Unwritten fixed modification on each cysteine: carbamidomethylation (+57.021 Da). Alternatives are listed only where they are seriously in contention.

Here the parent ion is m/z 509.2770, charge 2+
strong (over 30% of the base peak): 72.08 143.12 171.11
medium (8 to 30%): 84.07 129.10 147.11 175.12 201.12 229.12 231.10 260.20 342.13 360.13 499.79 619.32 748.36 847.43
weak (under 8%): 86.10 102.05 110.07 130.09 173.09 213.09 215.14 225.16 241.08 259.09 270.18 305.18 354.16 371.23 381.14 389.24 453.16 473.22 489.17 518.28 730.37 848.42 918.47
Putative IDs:
  VAVETEELK 99%
Modified residues: none
Elemental formula: C44H76N10O17
Theoretical neutral mass: 1016.5390 Da
Bond coverage: 8 of 8
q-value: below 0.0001
Protein: Cell division protein DivIVA (divIVA, Q8CWP9)
Order not fixed by the main ion series: none
Fragment assignments: 72.08 -> V immonium, 143.12 -> a2, 171.11 -> b2, 619.32 -> y5, 748.36 -> y6, 129.10 -> y1-H2O, 260.20 -> y2, 147.11 -> y1, 229.12 -> internal VE, 847.43 -> y7, 231.10 -> internal ET, 201.12 -> internal VE-CO, 389.24 -> y3, 130.09 -> y1-NH3, 102.05 -> E immonium, 86.10 -> L/I immonium, 371.23 -> y3-H2O, 918.47 -> y8, 270.18 -> b3, 259.09 -> internal EE, 518.28 -> y4, 730.37 -> y6-H2O, 213.09 -> internal ET-H2O, 473.22 -> internal TEEL

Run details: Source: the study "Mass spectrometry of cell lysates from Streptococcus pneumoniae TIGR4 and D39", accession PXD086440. Organisms in this study: Streptococcus pneumoniae TIGR4 and Streptococcus pneumoniae D39. enzyme=trypsin. The instrument used was Q Exactive HF.